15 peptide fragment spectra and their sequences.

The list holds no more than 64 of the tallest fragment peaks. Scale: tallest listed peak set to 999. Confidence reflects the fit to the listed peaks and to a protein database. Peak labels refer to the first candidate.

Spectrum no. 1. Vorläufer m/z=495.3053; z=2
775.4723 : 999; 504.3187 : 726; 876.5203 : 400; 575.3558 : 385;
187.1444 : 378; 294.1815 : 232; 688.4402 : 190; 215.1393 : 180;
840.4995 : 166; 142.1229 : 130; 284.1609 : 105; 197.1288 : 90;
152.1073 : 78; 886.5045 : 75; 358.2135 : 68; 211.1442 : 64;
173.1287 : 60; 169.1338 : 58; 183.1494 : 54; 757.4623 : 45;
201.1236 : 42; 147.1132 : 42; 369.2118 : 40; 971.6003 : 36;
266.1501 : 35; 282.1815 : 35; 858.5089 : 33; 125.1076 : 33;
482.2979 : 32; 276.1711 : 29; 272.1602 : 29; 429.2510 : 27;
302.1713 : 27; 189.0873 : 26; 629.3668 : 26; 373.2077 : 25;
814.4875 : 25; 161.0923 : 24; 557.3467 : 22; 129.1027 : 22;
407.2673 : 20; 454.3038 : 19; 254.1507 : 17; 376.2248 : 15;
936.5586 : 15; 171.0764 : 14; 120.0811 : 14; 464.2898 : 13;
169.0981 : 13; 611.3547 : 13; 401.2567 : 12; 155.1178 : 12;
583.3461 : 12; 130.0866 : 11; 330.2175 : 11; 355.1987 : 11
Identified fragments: 120.0811 [F immonium] | 129.1027 [y1-H2O] | 130.0866 [y1-NH3] | 147.1132 [y1] | 161.0923 [internal-TS-CO] | 169.0981 [internal-AP] | 171.0764 [internal-TS-H2O] | 173.1287 [internal-SL-CO] | 183.1494 [internal-PI-CO] | 187.1444 [a2] | 189.0873 [internal-TS] | 197.1288 [b2-H2O] | 201.1236 [internal-SL] | 211.1442 [internal-PI] | 215.1393 [b2] | 254.1507 [internal-SLA-H2O] | 272.1602 [internal-SLA] | 276.1711 [y2-H2O] | 282.1815 [internal-LAP] | 284.1609 [b3-H2O] | 294.1815 [y2] | 302.1713 [b3] | 358.2135 [internal-PIF] | 369.2118 [internal-SLAP] | 373.2077 [internal-TSLA] | 407.2673 [y3] | 429.2510 [internal-APIF] | 504.3187 [y4] | 575.3558 [y5] | 583.3461 [b6] | 688.4402 [y6] | 757.4623 [y7-H2O] | 775.4723 [y7] | 858.5089 [y8-H2O] | 876.5203 [y8]
Candidates, best first:
- LTSLAPIFK: 0.99
Mods: none | Molecular formula: C48H80N10O12 | Share of listed intensity explained: 84% | Bond coverage: 8 of 8 | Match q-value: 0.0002 | Protein match: HEAT repeat-containing protein 3 (LOC113497036, A0A7E5VVC6)

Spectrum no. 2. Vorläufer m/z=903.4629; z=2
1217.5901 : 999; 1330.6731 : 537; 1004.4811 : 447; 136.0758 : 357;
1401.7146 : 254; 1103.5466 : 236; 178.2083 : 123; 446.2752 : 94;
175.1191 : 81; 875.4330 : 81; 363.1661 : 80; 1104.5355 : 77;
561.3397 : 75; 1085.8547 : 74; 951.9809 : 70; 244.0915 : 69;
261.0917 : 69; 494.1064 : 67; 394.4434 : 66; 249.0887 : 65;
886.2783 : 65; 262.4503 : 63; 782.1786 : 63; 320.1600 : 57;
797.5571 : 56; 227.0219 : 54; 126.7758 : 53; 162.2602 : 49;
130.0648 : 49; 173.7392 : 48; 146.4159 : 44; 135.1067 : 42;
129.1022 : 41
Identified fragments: 136.0758 [Y immonium] | 175.1191 [y1] | 244.0915 [internal-EN] | 363.1661 [internal-GYAA] | 446.2752 [y4] | 875.4330 [y7] | 1004.4811 [y8] | 1103.5466 [y9] | 1217.5901 [y10] | 1330.6731 [y11] | 1401.7146 [y12]
Candidates, best first:
- LGYAALNVENWELSAR: 0.99
Mods: none | Molecular formula: C81H124N22O25 | Share of listed intensity explained: 70% | Bond coverage: 8 of 15 | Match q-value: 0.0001 | Protein match: Tetratricopeptide repeat protein 27 (LOC113508758, A0A7E5X547)

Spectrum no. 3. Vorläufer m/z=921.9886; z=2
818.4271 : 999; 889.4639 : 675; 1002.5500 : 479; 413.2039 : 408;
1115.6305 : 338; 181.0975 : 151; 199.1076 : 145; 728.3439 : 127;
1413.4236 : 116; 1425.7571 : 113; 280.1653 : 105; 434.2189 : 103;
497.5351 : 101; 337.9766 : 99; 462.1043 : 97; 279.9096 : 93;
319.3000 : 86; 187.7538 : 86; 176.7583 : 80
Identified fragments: 181.0975 [internal-PT-H2O] | 199.1076 [internal-PT] | 413.2039 [internal-PTVD] | 434.2189 [y4] | 728.3439 [b7] | 818.4271 [y8] | 889.4639 [y9] | 1002.5500 [y10] | 1115.6305 [y11]
Candidates, best first:
- SEPTVDVLLAPSVTEASK: 0.90
Mods: none | Molecular formula: C80H135N19O30 | Share of listed intensity explained: 78% | Bond coverage: 5 of 17 | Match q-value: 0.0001 | Protein match: Large ribosomal subunit protein mL53 (LOC113502236, A0A7E5WFQ7)

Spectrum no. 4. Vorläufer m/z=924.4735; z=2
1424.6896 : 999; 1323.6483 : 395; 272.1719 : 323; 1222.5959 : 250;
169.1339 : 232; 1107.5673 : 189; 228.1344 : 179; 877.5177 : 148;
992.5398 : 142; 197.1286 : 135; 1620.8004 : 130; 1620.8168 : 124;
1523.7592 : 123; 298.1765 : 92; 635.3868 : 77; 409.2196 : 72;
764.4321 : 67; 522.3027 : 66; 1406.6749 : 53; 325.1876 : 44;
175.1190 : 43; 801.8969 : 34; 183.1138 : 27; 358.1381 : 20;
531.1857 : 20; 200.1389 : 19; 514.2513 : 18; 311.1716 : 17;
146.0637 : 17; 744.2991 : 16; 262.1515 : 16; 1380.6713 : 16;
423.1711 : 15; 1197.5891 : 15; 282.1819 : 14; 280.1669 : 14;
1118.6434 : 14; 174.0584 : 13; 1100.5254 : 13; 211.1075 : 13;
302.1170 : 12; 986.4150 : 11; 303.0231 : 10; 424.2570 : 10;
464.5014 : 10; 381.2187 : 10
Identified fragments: 169.1339 [internal-PV-CO] | 175.1190 [y1] | 197.1286 [internal-PV] | 200.1389 [a2] | 211.1075 [b2-NH3] | 228.1344 [b2] | 262.1515 [y2] | 280.1669 [internal-PVT-H2O] | 298.1765 [internal-PVT] | 311.1716 [internal-NPV] | 325.1876 [b3] | 409.2196 [y3] | 424.2570 [b4] | 514.2513 [internal-PVTTD] | 522.3027 [y4] | 635.3868 [y5] | 764.4321 [y6] | 801.8969 [y14-H2O 2+] | 877.5177 [y7] | 992.5398 [y8] | 1107.5673 [y9] | 1222.5959 [y10] | 1323.6483 [y11] | 1406.6749 [y12-H2O] | 1424.6896 [y12] | 1523.7592 [y13] | 1620.8168 [y14]
Candidates, best first:
- LNPVTTDDDLEIIFSR: 0.99
Mods: none | Molecular formula: C81H130N20O29 | Share of listed intensity explained: 83% | Bond coverage: 14 of 15 | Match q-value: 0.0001

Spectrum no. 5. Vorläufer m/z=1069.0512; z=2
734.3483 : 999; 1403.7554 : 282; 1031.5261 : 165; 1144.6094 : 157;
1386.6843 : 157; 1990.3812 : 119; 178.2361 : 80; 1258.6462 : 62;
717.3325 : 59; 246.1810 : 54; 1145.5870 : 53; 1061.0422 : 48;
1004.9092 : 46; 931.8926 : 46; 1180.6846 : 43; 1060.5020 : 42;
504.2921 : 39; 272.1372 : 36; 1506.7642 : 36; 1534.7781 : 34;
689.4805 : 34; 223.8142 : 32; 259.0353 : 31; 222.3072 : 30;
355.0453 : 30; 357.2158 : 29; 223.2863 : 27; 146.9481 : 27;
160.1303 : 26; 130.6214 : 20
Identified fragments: 246.1810 [y2] | 272.1372 [b2] | 357.2158 [y3-H2O] | 717.3325 [b6-NH3] | 734.3483 [b6] | 1031.5261 [b9] | 1144.6094 [b10] | 1258.6462 [b11] | 1386.6843 [b12] | 1403.7554 [y12]
Candidates, best first:
- RDLFSDPSLLNQFTQEVK: 0.90
Mods: none | Molecular formula: C95H149N25O31 | Share of listed intensity explained: 70% | Bond coverage: 7 of 17 | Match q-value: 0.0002

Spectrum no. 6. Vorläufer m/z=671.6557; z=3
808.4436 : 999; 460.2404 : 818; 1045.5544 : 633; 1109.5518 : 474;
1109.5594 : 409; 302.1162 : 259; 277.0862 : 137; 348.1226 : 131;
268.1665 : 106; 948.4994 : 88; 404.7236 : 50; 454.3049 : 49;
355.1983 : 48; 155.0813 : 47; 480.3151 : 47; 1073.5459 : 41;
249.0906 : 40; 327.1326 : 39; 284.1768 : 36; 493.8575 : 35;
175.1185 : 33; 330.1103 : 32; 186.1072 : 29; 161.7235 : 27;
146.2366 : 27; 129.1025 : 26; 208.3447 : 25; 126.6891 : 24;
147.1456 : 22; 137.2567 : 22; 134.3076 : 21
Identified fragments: 175.1185 [y1] | 249.0906 [a2] | 277.0862 [b2] | 302.1162 [internal-PGM(+15.99)] | 330.1103 [b3-H2O] | 348.1226 [b3] | 404.7236 [y7 2+] | 808.4436 [y7] | 948.4994 [y9-CH4SO] | 1045.5544 [y10-CH4SO] | 1109.5518 [y10]
Candidates, best first:
- M(+15.99)EAATLDGVPGM(+15.99)PSNVHVR: 0.90
Mods: oxidation on M1 and oxidation on M12 | Molecular formula: C83H137N25O29S2 | Share of listed intensity explained: 60% | Bond coverage: 5 of 18 | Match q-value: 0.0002 | Protein match: protein-tyrosine-phosphatase (LOC113497970, A0A7E5VZB1)

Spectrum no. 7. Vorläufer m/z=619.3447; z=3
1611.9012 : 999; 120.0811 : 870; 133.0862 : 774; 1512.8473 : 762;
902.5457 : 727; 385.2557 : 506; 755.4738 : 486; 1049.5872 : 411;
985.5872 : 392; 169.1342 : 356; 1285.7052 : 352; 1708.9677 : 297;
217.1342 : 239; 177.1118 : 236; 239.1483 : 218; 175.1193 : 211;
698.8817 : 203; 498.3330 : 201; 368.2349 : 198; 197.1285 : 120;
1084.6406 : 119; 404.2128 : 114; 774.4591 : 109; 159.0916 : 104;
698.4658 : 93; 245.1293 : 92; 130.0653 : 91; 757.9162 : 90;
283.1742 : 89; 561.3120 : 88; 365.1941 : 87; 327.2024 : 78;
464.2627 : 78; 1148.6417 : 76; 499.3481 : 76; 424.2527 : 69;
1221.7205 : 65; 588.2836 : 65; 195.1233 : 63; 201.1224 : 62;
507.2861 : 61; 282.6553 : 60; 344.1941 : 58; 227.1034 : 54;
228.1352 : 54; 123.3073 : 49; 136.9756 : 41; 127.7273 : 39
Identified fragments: 120.0811 [F immonium] | 169.1342 [internal-PV-CO] | 175.1193 [y1] | 197.1285 [internal-PV] | 201.1224 [internal-SL] | 217.1342 [a2] | 228.1352 [internal-VQ] | 245.1293 [b2] | 327.2024 [internal-VVQ] | 344.1941 [b3] | 365.1941 [internal-VQH] | 368.2349 [y3-NH3] | 385.2557 [y3] | 424.2527 [internal-PVVQ] | 464.2627 [internal-VVQH] | 498.3330 [y4] | 561.3120 [internal-PVVQH] | 698.4658 [y6] | 698.8817 [y12-NH3 2+] | 755.4738 [y7] | 902.5457 [y8] | 985.5872 [y9-CH4SO] | 1049.5872 [y9] | 1148.6417 [y10] | 1285.7052 [y11] | 1512.8473 [y13] | 1611.9012 [y14] | 1708.9677 [y15]
Candidates, best first:
- FPVVQHVM(+15.99)FGSLLPIR: 0.99
Mods: oxidation on M8 | Molecular formula: C88H138N22O20S | Share of listed intensity explained: 76% | Bond coverage: 12 of 15 | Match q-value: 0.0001 | Protein match: Serine/threonine-protein phosphatase 2A activator (LOC113492865, A0A7E5VDL1)

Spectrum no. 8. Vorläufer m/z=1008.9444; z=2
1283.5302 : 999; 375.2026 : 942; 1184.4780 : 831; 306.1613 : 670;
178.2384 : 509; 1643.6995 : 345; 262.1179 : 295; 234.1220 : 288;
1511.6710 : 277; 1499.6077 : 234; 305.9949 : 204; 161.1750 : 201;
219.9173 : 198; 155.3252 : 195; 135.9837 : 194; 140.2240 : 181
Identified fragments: 234.1220 [a2] | 262.1179 [b2] | 306.1613 [y2] | 375.2026 [b3] | 1184.4780 [y10] | 1283.5302 [y11] | 1511.6710 [y13]
Candidates, best first:
- NFIMEVVC(+57.02)EATQSSDMR: 0.90
Mods: carbamidomethylation on C8 | Molecular formula: C82H133N23O30S3 | Share of listed intensity explained: 66% | Bond coverage: 6 of 16 | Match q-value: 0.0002

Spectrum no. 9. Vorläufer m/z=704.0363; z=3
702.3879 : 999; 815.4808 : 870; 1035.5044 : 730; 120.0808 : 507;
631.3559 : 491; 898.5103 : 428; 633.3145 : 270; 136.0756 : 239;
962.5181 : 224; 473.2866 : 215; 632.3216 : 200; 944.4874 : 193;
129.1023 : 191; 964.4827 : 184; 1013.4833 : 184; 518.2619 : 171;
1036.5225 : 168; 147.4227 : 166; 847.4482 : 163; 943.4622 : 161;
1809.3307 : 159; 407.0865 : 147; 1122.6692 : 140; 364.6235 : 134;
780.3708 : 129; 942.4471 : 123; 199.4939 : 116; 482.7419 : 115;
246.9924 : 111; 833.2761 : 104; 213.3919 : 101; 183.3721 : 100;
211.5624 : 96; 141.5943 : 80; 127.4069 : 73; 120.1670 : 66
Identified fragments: 136.0756 [Y immonium] | 473.2866 [y4] | 482.7419 [b9 2+] | 518.2619 [b10 2+] | 631.3559 [y6] | 702.3879 [y7] | 815.4808 [y8] | 898.5103 [y9-CH4SO] | 944.4874 [y9-H2O] | 962.5181 [y9] | 964.4827 [b9] | 1035.5044 [b10]
Candidates, best first:
- KLDTSGQYAALM(+15.99)LASAGLQR: 0.90
Mods: oxidation on M12 | Molecular formula: C90H152N26O30S | Share of listed intensity explained: 57% | Bond coverage: 7 of 19 | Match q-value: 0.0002 | Protein match: hydroxymethylbilane synthase (LOC113505143, A0A7E5WRT1)

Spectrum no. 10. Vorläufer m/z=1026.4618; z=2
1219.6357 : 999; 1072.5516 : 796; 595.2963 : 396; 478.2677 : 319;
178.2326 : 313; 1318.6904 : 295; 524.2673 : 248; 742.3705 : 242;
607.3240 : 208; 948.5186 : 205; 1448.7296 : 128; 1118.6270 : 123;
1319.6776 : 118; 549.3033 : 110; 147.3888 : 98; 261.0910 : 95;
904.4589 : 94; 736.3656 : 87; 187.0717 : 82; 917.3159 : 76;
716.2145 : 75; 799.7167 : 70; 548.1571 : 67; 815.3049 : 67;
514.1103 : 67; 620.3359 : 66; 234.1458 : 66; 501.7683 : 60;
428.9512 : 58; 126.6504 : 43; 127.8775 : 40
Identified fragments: 187.0717 [b2] | 234.1458 [y2] | 261.0910 [internal-ME] | 478.2677 [y4] | 549.3033 [y5] | 595.2963 [internal-PAFHAA] | 620.3359 [y6] | 716.2145 [b7-H2O] | 904.4589 [y8] | 1072.5516 [y10] | 1219.6357 [y11] | 1318.6904 [y12]
Candidates, best first:
- GEDGDMEVFPAFHAAPFSK: 0.99
Mods: none | Molecular formula: C93H130N22O29S | Share of listed intensity explained: 59% | Bond coverage: 9 of 18 | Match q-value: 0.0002 | Protein match: 97 kDa heat shock protein isoform X1 (LOC113508321, A0A7E5X348)

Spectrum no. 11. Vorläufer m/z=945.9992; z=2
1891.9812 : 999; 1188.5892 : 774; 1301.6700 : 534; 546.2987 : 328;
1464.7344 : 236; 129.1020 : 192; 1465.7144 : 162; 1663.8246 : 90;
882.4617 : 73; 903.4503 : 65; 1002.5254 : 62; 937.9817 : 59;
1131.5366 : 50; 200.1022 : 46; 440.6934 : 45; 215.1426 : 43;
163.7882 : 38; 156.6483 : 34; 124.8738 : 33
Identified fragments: 129.1020 [y1-H2O] | 200.1022 [internal-AQ] | 546.2987 [y4] | 903.4503 [y7] | 1002.5254 [y8] | 1188.5892 [y10] | 1301.6700 [y11] | 1464.7344 [y12] | 1663.8246 [y14]
Candidates, best first:
- KVAQYLGEVLEDQRDK: 0.90
Mods: none | Molecular formula: C82H135N23O28 | Share of listed intensity explained: 60% | Bond coverage: 7 of 15 | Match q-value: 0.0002

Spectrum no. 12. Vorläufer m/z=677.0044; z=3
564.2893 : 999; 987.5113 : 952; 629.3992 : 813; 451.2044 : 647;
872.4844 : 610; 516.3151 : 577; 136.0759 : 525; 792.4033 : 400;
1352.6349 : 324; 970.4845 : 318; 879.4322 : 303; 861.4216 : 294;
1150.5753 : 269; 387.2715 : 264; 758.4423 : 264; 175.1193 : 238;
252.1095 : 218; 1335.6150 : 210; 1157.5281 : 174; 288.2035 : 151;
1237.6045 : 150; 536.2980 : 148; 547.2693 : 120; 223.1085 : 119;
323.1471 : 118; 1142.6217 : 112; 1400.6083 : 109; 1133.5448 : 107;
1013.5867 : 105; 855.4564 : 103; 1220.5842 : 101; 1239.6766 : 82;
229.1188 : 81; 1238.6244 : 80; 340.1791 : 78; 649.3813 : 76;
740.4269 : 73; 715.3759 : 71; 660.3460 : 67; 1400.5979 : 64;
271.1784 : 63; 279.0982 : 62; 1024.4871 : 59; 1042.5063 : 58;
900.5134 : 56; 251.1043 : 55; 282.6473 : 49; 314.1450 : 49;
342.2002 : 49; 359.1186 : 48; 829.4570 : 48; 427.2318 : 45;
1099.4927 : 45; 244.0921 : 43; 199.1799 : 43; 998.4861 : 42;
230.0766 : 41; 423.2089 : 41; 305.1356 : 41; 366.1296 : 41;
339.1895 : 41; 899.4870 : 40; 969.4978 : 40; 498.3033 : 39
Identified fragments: 136.0759 [Y immonium] | 175.1193 [y1] | 223.1085 [internal-SY-CO] | 229.1188 [internal-LD] | 230.0766 [internal-DN] | 244.0921 [internal-NE] | 251.1043 [internal-SY] | 252.1095 [b2] | 271.1784 [y2-NH3] | 279.0982 [internal-YD] | 282.6473 [b5 2+] | 288.2035 [y2] | 305.1356 [b3-H2O] | 314.1450 [internal-NAQ] | 323.1471 [b3] | 339.1895 [b6 2+] | 342.2002 [internal-LLD] | 359.1186 [internal-DNE] | 366.1296 [internal-DSY] | 387.2715 [y3] | 423.2089 [a4] | 427.2318 [internal-NAQL] | 451.2044 [b4] | 498.3033 [y4-H2O] | 516.3151 [y4] | 536.2980 [a5] | 564.2893 [b5] | 629.3992 [y5] | 660.3460 [b6-NH3] | 740.4269 [y6-H2O] | 758.4423 [y6] | 792.4033 [b7] | 855.4564 [y7-NH3] | 861.4216 [b8-H2O] | 872.4844 [y7] | 879.4322 [b8] | 969.4978 [y8-H2O] | 970.4845 [y8-NH3] | 987.5113 [y8] | 1024.4871 [b9-H2O] | 1042.5063 [b9] | 1133.5448 [y9-NH3] | 1150.5753 [y9] | 1157.5281 [b10] | 1220.5842 [y10-NH3] | 1237.6045 [y10] | 1335.6150 [y11-NH3] | 1352.6349 [y11] | 1400.6083 [b12]
Candidates, best first:
- HNAQLLDSYDNELEVLR: 0.99
Mods: none | Molecular formula: C87H137N25O31 | Share of listed intensity explained: 91% | Bond coverage: 15 of 16 | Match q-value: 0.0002 | Protein match: Uncharacterized protein LOC113503217 isoform X1 (LOC113503217, A0A7E5WJJ8)

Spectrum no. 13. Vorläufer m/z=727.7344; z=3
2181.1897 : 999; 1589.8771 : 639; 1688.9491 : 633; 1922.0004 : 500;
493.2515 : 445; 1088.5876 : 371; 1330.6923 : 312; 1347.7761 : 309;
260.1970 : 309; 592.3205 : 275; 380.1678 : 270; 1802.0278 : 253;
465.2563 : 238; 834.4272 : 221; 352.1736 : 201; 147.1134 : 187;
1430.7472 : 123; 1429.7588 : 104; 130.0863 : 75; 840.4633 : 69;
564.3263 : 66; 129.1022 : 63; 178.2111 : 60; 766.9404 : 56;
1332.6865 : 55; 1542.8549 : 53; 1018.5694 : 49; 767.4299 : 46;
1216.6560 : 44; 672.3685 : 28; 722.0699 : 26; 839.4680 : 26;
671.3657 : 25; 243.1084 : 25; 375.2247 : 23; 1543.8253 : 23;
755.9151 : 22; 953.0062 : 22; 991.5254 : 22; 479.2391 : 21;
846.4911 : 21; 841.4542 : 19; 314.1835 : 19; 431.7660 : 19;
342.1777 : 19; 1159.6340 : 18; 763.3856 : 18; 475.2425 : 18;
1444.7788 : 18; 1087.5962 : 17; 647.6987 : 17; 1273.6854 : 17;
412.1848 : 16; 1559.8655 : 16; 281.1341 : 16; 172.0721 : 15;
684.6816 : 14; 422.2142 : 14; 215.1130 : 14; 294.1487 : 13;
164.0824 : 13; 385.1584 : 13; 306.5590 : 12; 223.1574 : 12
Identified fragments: 129.1022 [y1-H2O] | 130.0863 [y1-NH3] | 147.1134 [y1] | 172.0721 [internal-GGG] | 215.1130 [a4] | 243.1084 [b4] | 260.1970 [y2] | 352.1736 [a5] | 375.2247 [y3] | 380.1678 [b5] | 412.1848 [internal-PAQD] | 465.2563 [a6] | 475.2425 [b6-H2O] | 493.2515 [b6] | 564.3263 [a7] | 592.3205 [b7] | 755.9151 [b18 2+] | 763.3856 [b10] | 834.4272 [b11] | 839.4680 [y8] | 1347.7761 [y13] | 1589.8771 [y17] | 1688.9491 [y18] | 1802.0278 [y19] | 1922.0004 [b22] | 2181.1897 [parent]
Candidates, best first:
- AGGGHLVGGGAPGVVRPAPAQDIK: 0.99
Mods: none | Molecular formula: C95H157N31O28 | Share of listed intensity explained: 76% | Bond coverage: 11 of 23 | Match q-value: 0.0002 | Protein match: Kinesin-like protein (LOC113504608, A0A7E5WR31)

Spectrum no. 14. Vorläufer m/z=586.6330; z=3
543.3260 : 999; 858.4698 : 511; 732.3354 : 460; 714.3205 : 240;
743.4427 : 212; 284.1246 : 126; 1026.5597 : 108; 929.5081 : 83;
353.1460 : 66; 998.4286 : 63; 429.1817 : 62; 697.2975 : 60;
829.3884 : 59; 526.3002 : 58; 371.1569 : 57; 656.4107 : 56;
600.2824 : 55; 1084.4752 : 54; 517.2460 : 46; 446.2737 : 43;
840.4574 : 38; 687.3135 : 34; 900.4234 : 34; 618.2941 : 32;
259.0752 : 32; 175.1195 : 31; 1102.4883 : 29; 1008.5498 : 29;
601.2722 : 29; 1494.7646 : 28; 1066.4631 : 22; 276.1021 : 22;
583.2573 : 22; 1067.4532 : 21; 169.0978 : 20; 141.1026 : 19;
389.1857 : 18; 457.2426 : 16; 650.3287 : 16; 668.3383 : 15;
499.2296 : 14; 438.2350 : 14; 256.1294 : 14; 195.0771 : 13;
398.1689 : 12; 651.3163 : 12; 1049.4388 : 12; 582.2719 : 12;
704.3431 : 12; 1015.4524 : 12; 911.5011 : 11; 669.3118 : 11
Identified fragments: 141.1026 [internal-PA-CO] | 169.0978 [internal-PA] | 175.1195 [y1] | 256.1294 [internal-PGT] | 259.0752 [b2-NH3] | 276.1021 [b2] | 284.1246 [internal-PAD] | 371.1569 [internal-PADS] | 389.1857 [b3] | 398.1689 [internal-NPAD] | 429.1817 [b4-NH3] | 446.2737 [y4] | 457.2426 [y14 3+] | 499.2296 [b5-H2O] | 517.2460 [b5] | 526.3002 [y5-NH3] | 543.3260 [y5] | 600.2824 [b6-H2O] | 601.2722 [b6-NH3] | 618.2941 [b6] | 656.4107 [y6] | 668.3383 [b7-CH4SO] | 704.3431 [a7] | 714.3205 [b7-H2O] | 732.3354 [b7] | 743.4427 [y7] | 829.3884 [b8] | 840.4574 [y8-H2O] | 858.4698 [y8] | 900.4234 [b9] | 911.5011 [y9-H2O] | 929.5081 [y9] | 998.4286 [b10-NH3] | 1008.5498 [y10-H2O] | 1015.4524 [b10] | 1026.5597 [y10] | 1084.4752 [b11-H2O] | 1102.4883 [b11]
Candidates, best first:
- QM(+15.99)LGATNPADSLPGTIR: 0.99
Mods: oxidation on M2 | Molecular formula: C73H124N22O26S | Share of listed intensity explained: 92% | Bond coverage: 12 of 16 | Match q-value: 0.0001

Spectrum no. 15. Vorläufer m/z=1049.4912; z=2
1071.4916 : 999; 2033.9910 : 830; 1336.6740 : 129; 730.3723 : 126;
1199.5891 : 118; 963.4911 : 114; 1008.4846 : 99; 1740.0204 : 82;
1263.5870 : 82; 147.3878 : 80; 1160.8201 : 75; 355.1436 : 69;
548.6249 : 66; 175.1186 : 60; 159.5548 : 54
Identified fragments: 175.1186 [y1] | 730.3723 [y6] | 963.4911 [b9-CH4SO] | 1071.4916 [y9] | 1199.5891 [y10]
Candidates, best first:
- AIDM(+15.99)SIDHKPEDSPELER: 0.90
Mods: oxidation on M4 | Molecular formula: C87H140N24O34S | Share of listed intensity explained: 48% | Bond coverage: 4 of 17 | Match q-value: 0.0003 | Protein match: protein-serine/threonine phosphatase (LOC113505975, A0A7E5WWV2)

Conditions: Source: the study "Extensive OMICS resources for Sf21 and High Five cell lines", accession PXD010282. Organisms in this study: Spodoptera frugiperda and Trichoplusia ni. The digesting enzyme was trypsin. The software merged each recognised isotope cluster into one peak at charge 1.